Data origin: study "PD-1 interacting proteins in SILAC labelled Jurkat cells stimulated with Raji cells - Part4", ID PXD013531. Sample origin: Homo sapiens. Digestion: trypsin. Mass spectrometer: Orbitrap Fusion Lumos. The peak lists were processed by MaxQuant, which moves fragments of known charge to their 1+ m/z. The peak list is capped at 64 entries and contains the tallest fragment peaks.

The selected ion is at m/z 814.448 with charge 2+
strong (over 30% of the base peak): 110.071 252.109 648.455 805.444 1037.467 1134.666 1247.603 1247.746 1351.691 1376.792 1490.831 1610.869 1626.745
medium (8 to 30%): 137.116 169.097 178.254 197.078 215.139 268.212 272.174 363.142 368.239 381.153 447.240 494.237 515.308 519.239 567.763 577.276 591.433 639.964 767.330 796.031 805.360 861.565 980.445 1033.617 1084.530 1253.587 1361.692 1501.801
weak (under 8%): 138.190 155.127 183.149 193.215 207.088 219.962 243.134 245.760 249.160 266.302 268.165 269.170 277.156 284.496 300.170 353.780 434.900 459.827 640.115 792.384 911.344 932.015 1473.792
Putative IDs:
1. HNELTGDNVGPLILK(+8): 99%
Calculated monoisotopic mass: 1626.8821 Da
Bond coverage: 12 of 14
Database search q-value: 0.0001
Taxon: Homo sapiens
Ion assignments: y1 155.127, y2 268.212, y5 591.433, y6 648.455, y8 861.565, y10 1033.617, y11 1134.666, y12 1247.746, y13 1376.792, y14 1490.831, b2 252.109, b3 381.153, b4 494.237, b7 767.330, b9 980.445, b10 1037.467, b10 2+ 519.239, b11 2+ 567.763, b12 1247.603, y1-H2O 137.116, b3-H2O 363.142, b5-H2O 577.276, precursor-H2O 2+ 805.444, LT internal 215.139, EL internal 243.134, GPL internal 268.165, immonium H 110.071